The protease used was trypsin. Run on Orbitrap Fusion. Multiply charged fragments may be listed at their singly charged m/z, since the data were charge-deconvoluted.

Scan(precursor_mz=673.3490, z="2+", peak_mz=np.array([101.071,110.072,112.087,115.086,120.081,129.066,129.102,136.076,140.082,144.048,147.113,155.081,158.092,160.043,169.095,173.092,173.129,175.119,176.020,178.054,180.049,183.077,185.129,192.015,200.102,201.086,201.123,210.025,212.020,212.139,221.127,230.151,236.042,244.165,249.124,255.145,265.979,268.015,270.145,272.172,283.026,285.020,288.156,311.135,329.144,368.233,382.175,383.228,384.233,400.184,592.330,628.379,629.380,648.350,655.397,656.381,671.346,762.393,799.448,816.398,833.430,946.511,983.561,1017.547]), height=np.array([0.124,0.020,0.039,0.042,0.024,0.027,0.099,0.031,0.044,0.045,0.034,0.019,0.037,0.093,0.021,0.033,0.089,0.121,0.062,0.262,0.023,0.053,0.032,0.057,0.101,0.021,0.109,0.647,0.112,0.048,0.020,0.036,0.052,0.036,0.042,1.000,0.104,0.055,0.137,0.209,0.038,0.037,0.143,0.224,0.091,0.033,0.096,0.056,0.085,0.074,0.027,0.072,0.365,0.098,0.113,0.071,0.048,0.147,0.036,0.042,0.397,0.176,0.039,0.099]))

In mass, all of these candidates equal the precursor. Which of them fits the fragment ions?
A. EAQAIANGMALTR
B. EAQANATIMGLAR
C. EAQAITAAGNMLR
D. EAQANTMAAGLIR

A, namely EAQAIANGMALTR. Count the b and y ions that match: 9 for A, 6 for B, 7 for C and 6 for D.

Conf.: 99%
Fragment assignments:
y8: 833.430
b3-18: 311.135
y9: 946.511
y7: 762.393
imm Q: 101.071
y1: 175.119
y10: 1017.547
y6: 648.350
b4-18: 382.175
b3: 329.144
b4: 400.184
b2-18: 183.077
y8-17: 816.398
imm R-17: 112.087
y1-17: 158.092
a2: 173.092
b2: 201.086